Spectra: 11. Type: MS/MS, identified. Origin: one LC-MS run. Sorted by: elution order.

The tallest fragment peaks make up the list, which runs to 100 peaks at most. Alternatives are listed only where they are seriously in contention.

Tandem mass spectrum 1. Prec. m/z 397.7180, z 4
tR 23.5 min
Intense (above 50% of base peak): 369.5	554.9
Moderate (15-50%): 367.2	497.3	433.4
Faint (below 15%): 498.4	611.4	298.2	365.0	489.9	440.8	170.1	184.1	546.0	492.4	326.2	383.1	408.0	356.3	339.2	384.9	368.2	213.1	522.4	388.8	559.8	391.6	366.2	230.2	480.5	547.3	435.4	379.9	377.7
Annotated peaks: 497.3 (y8 2+) | 554.9 (y9 2+ +D) | 611.4 (y10 2+ +I) | 367.2 (b1 +(tmt)-H) | 184.1 (b1 2+) | 298.2 (b3 2+ +ID) | 339.2 (a1) | 368.2 (b1 isotope)
Peptide: (tmt)-HIDGREESFRI, probability 0.99
Chemical formula: C66[13C]4H111N20[15N]O21
Species: Mus musculus

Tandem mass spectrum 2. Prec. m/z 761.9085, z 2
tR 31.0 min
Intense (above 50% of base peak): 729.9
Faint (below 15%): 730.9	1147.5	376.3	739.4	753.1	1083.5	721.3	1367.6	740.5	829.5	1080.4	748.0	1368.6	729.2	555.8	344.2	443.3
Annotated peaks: 376.3 (y1 +K(tmt)) | 739.4 (y4 +M(ox)TD) | 344.2 (b1 +(tmt)-N) | 443.3 (b2 +V) | 1147.5 (b7) | 721.3 (y4-H2O) | 753.1 (precursor-H2O 2+) | 740.5 (y4 isotope)
Peptide: (tmt)-NVC(nem)LM(ox)TDK(tmt), probability 0.90
Chemical formula: C59[13C]8H113N13[15N]2O20S2
Species: Mus musculus

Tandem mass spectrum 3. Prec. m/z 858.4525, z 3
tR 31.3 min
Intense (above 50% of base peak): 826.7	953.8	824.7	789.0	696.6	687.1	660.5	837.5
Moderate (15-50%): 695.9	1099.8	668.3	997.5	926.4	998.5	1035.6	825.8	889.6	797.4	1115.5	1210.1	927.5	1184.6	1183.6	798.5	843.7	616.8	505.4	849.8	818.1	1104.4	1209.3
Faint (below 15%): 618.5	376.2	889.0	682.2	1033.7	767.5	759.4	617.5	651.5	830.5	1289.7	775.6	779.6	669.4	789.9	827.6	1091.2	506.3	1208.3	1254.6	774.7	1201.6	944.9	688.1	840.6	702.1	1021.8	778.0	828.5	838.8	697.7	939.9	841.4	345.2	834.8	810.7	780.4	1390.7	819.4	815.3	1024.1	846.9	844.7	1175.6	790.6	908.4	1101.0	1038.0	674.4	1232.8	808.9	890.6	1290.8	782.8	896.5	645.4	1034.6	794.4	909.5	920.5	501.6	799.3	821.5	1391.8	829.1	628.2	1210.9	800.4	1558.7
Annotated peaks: 376.2 (y1 +K(tmt)) | 505.4 (y2 +E) | 668.3 (y3 +Y) | 797.4 (y4 +E) | 926.4 (y5 +E) | 997.5 (y6 +A) | 1183.6 (y7 +W) | 1254.6 (y8 +A) | 1115.5 (y15 2+) | 345.2 (b1 +(tmt)-D) | 616.8 (b7 2+) | 660.5 (b8 2+ +S) | 1390.7 (b9 +A) | 695.9 (b9 2+) | 789.0 (b10 2+ +W) | 824.7 (b11 2+ +A) | 889.0 (b12 2+ +E) | 953.8 (b13 2+ +E) | 1099.8 (b15 2+ +YE) | 908.4 (y5-H2O) | 841.4 (y12-H2O 2+) | 651.5 (b8-H2O 2+) | 687.1 (b9-H2O 2+) | 1558.7 (b10-H2O) | 674.4 (a2) | 944.9 (b13-NH3 2+ or b13-H2O 2+) | 669.4 (y3 isotope) | 798.5 (y4 isotope) | 927.5 (y5 isotope) | 1391.8 (b9 isotope)
Peptide: (tmt)-DK(tmt)ATQTESAWAEEYEK(tmt), probability 0.99
Chemical formula: C105[13C]12H180N23[15N]3O38
Species: Mus musculus

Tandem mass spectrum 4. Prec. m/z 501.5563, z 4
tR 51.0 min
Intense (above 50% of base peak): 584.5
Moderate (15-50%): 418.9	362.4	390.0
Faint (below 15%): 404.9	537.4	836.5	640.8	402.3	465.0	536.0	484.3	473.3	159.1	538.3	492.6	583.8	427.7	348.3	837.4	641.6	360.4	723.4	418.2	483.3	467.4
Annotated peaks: 465.0 (y6 2+) | 536.0 (y8 2+ +AA) | 584.5 (y9 2+ +P) | 390.0 (y9 3+) | 640.8 (y10 2+ +L) | 537.4 (b3 +(tmt)-LGH) | 362.4 (b4 2+ +W) | 836.5 (b5 +L) | 418.9 (b5 2+) | 159.1 (Imm-W) | 538.3 (b3 isotope) | 837.4 (b5 isotope)
Peptide: (tmt)-LGHWLPAAPGRLEK(tmt), probability 0.90
Chemical formula: C88[13C]8H153N23[15N]2O21
Species: Mus musculus

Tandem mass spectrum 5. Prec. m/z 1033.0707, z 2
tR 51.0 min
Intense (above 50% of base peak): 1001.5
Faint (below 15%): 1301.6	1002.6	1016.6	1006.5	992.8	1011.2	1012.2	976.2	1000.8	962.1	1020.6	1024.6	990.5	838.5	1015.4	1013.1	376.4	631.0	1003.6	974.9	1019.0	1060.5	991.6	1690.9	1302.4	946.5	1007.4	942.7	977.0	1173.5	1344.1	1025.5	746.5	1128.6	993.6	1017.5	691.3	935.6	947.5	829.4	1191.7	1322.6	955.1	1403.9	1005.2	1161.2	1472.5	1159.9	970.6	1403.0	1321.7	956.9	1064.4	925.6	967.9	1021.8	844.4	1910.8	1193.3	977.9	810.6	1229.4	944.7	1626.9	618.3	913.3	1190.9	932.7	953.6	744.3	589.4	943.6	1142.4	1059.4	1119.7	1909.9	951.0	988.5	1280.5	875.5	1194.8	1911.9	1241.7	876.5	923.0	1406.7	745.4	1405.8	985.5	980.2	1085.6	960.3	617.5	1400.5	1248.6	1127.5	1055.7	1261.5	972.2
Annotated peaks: 376.4 (y1 +K(tmt)) | 746.5 (y4 +EQI) | 1006.5 (y6 +LM(ox)) | 946.5 (b7) | 1301.6 (b10-H2O) | 1007.4 (y6 isotope) | 1302.4 (b10-H2O isotope)
Peptide: (tmt)-ETEATNAILM(ox)EQIK(tmt), probability 0.90
Chemical formula: C83[13C]8H155N19[15N]2O30S
Species: Mus musculus

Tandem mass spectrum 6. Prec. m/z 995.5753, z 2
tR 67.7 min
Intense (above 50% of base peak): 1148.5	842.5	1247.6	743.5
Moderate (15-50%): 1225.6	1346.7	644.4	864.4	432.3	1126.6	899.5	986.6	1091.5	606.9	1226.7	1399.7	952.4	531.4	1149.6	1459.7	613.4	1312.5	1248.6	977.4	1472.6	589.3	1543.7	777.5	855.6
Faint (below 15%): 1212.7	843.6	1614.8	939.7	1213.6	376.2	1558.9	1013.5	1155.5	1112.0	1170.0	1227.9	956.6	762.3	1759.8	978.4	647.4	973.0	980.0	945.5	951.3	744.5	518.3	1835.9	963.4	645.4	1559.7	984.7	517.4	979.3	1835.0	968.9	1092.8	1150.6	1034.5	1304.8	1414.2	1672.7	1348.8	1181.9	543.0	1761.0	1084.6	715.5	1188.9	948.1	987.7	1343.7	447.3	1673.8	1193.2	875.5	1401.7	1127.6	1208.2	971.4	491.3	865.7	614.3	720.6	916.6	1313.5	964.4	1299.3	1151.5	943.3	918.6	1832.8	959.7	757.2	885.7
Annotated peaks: 376.2 (y1 +K(tmt)) | 447.3 (y2 +A) | 518.3 (y3 +A) | 589.3 (y4 +A) | 720.6 (y5 +M) | 777.5 (y6 +G) | 864.4 (y7 +S) | 977.4 (y8 +I) | 1034.5 (y9 +G) | 1091.5 (y10 +G) | 1148.5 (y11 +G) | 1247.6 (y12 +V) | 1346.7 (y13 +V) | 1459.7 (y14 +I) | 1558.9 (y15 +V) | 432.3 (b2 +(tmt)-SD) | 531.4 (b3 +V) | 644.4 (b4 +I) | 743.5 (b5 +V) | 842.5 (b6 +V) | 899.5 (b7 +G) | 956.6 (b8 +G) | 1013.5 (b9 +G) | 1126.6 (b10 +I) | 1401.7 (b13 +SGM) | 1472.6 (b14 +A) | 1543.7 (b15 +A) | 1614.8 (b16 +A) | 715.5 (a5) | 986.6 (precursor-H2O 2+) | 645.4 (b4 isotope) | 744.5 (b5 isotope) | 843.6 (b6 isotope) | 978.4 (y8 isotope) | 1127.6 (b10 isotope) | 1149.6 (y11 isotope) | 1248.6 (y12 isotope)
Peptide: (tmt)-SDVIVVGGGISGMAAAK(tmt), probability 0.99
Chemical formula: C81[13C]8H154N20[15N]2O26S
Species: Mus musculus

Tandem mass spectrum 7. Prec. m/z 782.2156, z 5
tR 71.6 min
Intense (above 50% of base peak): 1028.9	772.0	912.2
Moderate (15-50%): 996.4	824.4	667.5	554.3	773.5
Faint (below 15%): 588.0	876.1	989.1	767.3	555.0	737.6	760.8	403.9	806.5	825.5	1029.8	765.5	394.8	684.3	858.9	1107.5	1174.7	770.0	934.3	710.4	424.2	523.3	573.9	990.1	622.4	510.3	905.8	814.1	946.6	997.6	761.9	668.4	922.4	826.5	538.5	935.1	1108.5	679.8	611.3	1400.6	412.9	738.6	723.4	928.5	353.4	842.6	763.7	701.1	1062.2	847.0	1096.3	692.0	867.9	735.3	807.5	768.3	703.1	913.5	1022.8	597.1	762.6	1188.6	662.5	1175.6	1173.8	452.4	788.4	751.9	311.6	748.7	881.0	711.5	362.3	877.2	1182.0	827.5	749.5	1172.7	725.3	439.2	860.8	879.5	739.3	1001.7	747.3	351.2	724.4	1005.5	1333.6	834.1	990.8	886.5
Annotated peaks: 510.3 (y4) | 611.3 (y5 +T) | 710.4 (y6 +V) | 1107.5 (y10) | 554.3 (y10 2+) | 1333.6 (y12 +PE) | 667.5 (y12 2+) | 773.5 (y14 2+ +PD) | 912.2 (y27 3+) | 1028.9 (y31 3+) | 424.2 (b2 +(tmt)-GH) | 523.3 (b3 +V) | 622.4 (b4 +V) | 723.4 (b5 +T) | 824.4 (b6 +T) | 1174.7 (b10) | 588.0 (b10 2+) | 765.5 (y22-H2O 3+) | 806.5 (b6-H2O) | 403.9 (b6-H2O 2+) | 996.4 (y19 2+ or y30 3+) | 711.5 (y6 isotope) | 724.4 (b5 isotope) | 807.5 (b6-H2O isotope) | 825.5 (b6 isotope) | 1108.5 (y10 isotope) | 1175.6 (b10 isotope)
Peptide: (tmt)-GHVVTTPPGVPGPVAALHVMGGTPDPEPGGWVTPHTR, probability 0.99
Chemical formula: C173[13C]4H273N48[15N]O49S
Species: Mus musculus

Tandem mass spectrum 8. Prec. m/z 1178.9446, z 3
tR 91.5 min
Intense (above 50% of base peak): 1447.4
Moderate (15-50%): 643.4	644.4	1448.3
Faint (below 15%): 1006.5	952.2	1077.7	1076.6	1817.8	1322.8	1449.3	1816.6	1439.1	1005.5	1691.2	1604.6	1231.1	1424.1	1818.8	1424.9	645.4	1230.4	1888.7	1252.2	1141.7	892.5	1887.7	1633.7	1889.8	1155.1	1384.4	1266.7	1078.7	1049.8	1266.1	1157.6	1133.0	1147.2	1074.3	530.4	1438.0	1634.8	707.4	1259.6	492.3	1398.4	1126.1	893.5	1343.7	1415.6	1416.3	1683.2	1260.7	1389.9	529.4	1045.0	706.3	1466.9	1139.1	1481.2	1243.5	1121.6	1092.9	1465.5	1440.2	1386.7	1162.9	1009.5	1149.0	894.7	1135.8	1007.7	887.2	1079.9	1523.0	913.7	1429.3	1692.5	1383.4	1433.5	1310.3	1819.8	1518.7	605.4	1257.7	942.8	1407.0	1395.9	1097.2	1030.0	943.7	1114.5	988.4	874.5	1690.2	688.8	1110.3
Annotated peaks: 643.4 (y5) | 1230.4 (y19 2+) | 892.5 (b5) | 1005.5 (b6 +L) | 1076.6 (b7 +A) | 1633.7 (b12) | 644.4 (y5 isotope) | 893.5 (b5 isotope) | 1634.8 (b12 isotope)
Peptide: (tmt)-VYLTWLAPSEEDQATQETQK(tmt)DPREEL, probability 0.99
Chemical formula: C150[13C]8H246N36[15N]2O53
Species: Mus musculus

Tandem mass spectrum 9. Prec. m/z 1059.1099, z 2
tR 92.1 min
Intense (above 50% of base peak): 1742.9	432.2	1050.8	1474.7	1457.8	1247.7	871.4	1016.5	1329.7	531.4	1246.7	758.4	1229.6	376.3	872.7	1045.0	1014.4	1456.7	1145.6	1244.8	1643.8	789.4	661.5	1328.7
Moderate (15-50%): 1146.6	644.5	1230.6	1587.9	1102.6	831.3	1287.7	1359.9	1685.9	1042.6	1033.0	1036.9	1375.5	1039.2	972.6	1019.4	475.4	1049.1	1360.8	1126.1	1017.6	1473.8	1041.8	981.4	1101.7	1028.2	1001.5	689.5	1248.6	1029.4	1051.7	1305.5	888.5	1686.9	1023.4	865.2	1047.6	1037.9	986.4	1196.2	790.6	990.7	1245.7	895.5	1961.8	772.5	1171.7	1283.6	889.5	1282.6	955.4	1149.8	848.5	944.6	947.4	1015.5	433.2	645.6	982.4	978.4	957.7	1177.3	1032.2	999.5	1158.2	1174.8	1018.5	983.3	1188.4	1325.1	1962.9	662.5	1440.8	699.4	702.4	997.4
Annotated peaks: 376.3 (y1 +K(tmt)) | 475.4 (y2 +V) | 661.5 (y3 +W) | 789.4 (y4 +Q) | 888.5 (y5 +V) | 1016.5 (y6 +Q) | 1145.6 (y7 +E) | 1246.7 (y8 +T) | 1359.9 (y9 +L) | 1473.8 (y10 +N) | 1685.9 (y12 +VI) | 432.2 (b2 +(tmt)-SD) | 531.4 (b3 +V) | 644.5 (b4 +I) | 758.4 (b5 +N) | 871.4 (b6 +L) | 972.6 (b7 +T) | 1229.6 (b9 +EQ) | 1328.7 (b10 +V) | 1456.7 (b11 +Q) | 772.5 (y4-NH3) | 999.5 (y6-NH3) | 955.4 (b7-NH3) | 944.6 (a7) | 433.2 (b2 isotope) | 662.5 (y3 isotope) | 790.6 (y4 isotope) | 1017.6 (y6 isotope) | 1146.6 (y7 isotope) | 1230.6 (b9 isotope) | 1360.8 (y9 isotope) | 1686.9 (y12 isotope)
Peptide: (tmt)-SDVINLTEQVQWVK(tmt), probability 0.99
Chemical formula: C90[13C]8H159N21[15N]2O28
Species: Mus musculus

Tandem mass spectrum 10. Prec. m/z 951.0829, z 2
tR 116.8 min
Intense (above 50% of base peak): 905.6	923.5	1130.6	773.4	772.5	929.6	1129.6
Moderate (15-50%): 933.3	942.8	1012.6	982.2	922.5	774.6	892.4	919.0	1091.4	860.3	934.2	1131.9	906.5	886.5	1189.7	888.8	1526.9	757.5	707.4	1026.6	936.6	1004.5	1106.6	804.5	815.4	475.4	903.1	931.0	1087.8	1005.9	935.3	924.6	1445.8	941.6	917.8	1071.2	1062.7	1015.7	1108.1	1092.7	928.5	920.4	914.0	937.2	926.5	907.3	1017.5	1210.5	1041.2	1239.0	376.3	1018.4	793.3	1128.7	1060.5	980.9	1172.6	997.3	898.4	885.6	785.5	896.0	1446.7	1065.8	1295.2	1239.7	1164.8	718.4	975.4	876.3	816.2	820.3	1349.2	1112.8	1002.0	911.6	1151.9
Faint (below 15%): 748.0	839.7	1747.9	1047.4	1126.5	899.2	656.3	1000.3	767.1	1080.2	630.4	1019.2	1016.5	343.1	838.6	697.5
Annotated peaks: 376.3 (y1 +K(tmt)) | 475.4 (y2 +V) | 772.5 (y5 +PSI) | 885.6 (y6 +L) | 1128.7 (y8 +WG) | 1445.8 (y11 +STE) | 343.1 (b1 +(tmt)-L) | 773.4 (b5) | 1129.6 (b8 +WGL) | 1239.7 (y9-H2O) | 941.6 (b6-H2O) | 774.6 (b5 isotope) | 1446.7 (y11 isotope)
Peptide: (tmt)-LLSTEWGLPSIVK(tmt), probability 0.90
Chemical formula: C84[13C]8H151N17[15N]2O23
Species: Mus musculus

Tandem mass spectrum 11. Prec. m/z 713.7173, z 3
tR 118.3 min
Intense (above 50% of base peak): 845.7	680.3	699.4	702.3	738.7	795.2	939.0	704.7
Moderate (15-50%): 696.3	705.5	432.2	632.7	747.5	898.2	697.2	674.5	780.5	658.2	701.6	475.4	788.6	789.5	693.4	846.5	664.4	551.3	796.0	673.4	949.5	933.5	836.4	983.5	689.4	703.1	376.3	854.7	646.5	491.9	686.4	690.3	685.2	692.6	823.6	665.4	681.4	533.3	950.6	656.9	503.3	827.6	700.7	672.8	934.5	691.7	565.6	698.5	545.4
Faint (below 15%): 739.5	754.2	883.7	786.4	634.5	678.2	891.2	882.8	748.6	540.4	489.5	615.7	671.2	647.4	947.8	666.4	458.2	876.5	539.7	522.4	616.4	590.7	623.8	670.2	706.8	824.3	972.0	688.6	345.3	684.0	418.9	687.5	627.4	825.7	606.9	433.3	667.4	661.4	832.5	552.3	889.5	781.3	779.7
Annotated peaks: 345.3 (y3 +VAR) | 432.2 (y4 +S) | 545.4 (y5 +L) | 646.5 (y6 +T) | 876.5 (y8 +ET) | 933.5 (y9 +G) | 689.4 (b4) | 836.4 (b5 +F) | 949.5 (b6 +L) | 632.7 (b9 2+ +EQG) | 854.7 (b13 2+) | 898.2 (b14 2+ +S) | 947.8 (b15 2+ +V) | 738.7 (b11-H2O 2+) | 845.7 (b13-H2O 2+) | 533.3 (a3) | 747.5 (y7 or b11 2+) | 433.3 (y4 isotope) | 934.5 (y9 isotope)
Peptide: (tmt)-TMVQFLEQGETTLSVAR, probability 0.90
Chemical formula: C90[13C]4H156N23[15N]O30S
Species: Mus musculus

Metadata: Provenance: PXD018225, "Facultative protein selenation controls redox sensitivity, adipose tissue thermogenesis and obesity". Source organism: Mus musculus. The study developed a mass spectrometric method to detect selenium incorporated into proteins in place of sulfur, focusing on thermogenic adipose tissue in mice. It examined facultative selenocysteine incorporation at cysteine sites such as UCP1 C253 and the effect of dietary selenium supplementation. The sample was digested using trypsin. Mass spectrometer LTQ Orbitrap Velos, fragmentation CID. MS2 resolution: low (0.5 m/z tolerance).